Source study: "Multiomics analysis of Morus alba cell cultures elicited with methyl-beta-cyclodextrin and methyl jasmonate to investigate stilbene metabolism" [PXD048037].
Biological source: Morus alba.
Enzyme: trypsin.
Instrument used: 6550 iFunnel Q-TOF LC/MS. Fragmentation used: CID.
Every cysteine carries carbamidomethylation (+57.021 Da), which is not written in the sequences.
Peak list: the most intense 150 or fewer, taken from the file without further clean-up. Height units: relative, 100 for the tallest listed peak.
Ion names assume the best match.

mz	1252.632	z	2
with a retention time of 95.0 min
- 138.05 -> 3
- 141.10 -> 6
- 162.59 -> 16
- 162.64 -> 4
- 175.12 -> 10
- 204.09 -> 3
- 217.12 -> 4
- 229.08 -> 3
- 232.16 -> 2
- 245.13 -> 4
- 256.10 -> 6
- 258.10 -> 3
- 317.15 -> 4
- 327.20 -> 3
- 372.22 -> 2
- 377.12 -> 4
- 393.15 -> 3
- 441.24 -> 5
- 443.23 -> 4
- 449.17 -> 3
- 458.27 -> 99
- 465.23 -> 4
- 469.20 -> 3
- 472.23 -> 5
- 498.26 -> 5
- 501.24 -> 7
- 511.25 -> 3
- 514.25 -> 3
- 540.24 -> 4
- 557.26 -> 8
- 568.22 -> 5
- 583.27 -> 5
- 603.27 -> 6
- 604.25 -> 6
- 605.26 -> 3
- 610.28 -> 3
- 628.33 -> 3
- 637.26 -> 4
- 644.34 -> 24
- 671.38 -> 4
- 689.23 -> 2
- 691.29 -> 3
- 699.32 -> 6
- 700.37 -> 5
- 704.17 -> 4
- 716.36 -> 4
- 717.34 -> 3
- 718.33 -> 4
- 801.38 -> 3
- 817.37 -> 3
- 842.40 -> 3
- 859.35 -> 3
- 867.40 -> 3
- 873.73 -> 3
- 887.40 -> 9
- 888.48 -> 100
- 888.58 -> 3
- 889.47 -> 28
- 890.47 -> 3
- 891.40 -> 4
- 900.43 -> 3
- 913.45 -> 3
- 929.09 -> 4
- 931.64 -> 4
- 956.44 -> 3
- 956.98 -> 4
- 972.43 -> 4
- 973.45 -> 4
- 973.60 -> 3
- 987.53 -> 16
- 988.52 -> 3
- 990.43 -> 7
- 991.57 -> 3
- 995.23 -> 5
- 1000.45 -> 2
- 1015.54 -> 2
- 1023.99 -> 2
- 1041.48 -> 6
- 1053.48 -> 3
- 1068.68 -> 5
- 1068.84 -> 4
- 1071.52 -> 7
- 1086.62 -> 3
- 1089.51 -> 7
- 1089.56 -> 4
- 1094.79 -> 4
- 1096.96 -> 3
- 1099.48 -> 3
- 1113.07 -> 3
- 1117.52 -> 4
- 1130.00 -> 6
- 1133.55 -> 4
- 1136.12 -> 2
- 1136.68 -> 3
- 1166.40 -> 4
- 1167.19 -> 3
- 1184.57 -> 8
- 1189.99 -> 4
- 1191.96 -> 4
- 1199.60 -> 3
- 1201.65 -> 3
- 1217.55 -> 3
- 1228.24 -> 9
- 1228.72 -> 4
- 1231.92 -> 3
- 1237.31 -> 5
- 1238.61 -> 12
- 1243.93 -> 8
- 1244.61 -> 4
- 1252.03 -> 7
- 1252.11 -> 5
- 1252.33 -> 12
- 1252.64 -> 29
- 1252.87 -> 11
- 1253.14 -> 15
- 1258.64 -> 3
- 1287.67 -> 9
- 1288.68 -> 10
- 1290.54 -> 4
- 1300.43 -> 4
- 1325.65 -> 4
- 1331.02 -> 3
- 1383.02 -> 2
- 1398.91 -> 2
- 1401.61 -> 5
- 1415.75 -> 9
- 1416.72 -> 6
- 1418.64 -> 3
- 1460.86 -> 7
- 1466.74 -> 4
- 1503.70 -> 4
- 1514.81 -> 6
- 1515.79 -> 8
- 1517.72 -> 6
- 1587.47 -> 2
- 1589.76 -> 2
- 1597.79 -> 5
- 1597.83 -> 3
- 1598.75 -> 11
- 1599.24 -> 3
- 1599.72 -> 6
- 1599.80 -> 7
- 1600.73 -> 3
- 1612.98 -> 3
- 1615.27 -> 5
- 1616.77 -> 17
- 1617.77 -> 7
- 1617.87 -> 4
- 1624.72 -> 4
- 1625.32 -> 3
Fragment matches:
888.48 → y7
458.27 → y4
889.47 → y7 iso1
644.34 → y5
1616.77 → b16
987.53 → y8
1598.75 → b16-H2O
175.12 → y1
1288.68 → y11 iso1
1287.67 → y11
1415.75 → y12
557.26 → b6-H2O
1071.52 → b11-H2O
501.24 → internal SWVQ
1617.77 → b16 iso1
1089.51 → b11
990.43 → b10
1517.72 → b15
1514.81 → y13
1599.72 → b16-NH3
699.32 → b8-H2O
1401.61 → b14-NH3
441.24 → y4-NH3
317.15 → internal ASSA
972.43 → b10-H2O
956.98 → y17-NH3 2+
1217.55 → b12
1086.62 → y9
1600.73 → b16-NH3 iso1
1418.64 → b14
717.34 → b8
890.47 → y7 iso2
Top hit: LTDASSAASWVQSNVVPFWPSVR
Probability correct: 90%
PTMs: none
Formula: C114H170N30O34
Theoretical neutral mass: 2503.2496 Da
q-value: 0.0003
Order not shown by the fragments: L1-A8, S9-W10, S13-N14, P17-F18, P20-V22